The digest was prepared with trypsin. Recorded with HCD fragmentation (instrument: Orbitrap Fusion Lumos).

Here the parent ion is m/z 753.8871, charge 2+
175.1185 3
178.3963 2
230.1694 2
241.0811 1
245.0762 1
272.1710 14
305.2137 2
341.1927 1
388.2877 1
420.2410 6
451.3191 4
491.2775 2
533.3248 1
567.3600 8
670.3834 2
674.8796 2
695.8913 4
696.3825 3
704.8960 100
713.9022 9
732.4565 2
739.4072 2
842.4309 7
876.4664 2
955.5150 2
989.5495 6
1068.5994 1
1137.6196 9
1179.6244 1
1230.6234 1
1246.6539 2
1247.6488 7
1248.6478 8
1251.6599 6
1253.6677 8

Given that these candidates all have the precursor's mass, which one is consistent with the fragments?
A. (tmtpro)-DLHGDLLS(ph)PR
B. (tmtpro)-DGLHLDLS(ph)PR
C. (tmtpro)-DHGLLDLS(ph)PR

A fits best.

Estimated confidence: 99%
Fragment annotation: {"175.12": "y1", "272.17": "y2", "305.21": "intact tag", "341.19": "y3-98", "420.24": "b1", "533.32": "b2", "567.36": "y5-98", "670.38": "b3", "704.90": "parent-98^2", "739.41": "y7-98", "842.43": "b5", "876.47": "y8-98", "955.52": "b6", "989.55": "y9-98", "1068.60": "b7", "1137.62": "b8-98"}